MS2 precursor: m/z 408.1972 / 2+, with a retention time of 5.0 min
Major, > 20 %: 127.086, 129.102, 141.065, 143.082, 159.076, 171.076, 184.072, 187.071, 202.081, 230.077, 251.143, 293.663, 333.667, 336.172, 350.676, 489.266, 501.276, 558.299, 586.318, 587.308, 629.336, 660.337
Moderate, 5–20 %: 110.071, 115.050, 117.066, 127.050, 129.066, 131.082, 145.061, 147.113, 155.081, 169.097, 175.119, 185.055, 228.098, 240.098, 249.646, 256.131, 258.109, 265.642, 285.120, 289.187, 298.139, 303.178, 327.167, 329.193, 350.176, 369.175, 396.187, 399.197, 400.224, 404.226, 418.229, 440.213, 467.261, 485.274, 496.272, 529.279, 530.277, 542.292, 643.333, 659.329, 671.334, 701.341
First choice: NDPAEAAK (confidence 0.99)
Mods: none
Molecular formula: C33H54N10O14
Calculated monoisotopic mass: 814.3821 Da
Bond coverage: 6 of 7
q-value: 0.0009
Protein match: Major vault protein (Mvp, Q62667)
Position in protein: 553-560
Organism: Rattus norvegicus
Observed mass: 814.380 Da
Peak labels: 129.102 -> y(1)-18; 147.113 -> y(1); 202.081 -> a(2); 230.077 -> b(2); 289.187 -> y(3); 293.663 -> y(6)^2; 298.139 -> int. PAE; 369.175 -> int. PAEA; 399.197 -> precursor-18^2; 418.229 -> y(4); 440.213 -> int. PAEAA; 489.266 -> y(5); 586.318 -> y(6); 701.341 -> y(7)

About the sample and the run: Species of origin: Rattus norvegicus. The study profiles the proteins in two decellularized rat-derived scaffolds to judge their capacity to induce vascular regeneration as vascular grafts. It compares a decellularized polycaprolactone fiber skeleton reinforced biotube with decellularized thoracic artery using label-free proteomics. Recorded for this sample: material: decellularized polycaprolactone fiber reinforced biotube. Protease: trypsin. Instrument = Orbitrap Fusion; fragmentation = HCD.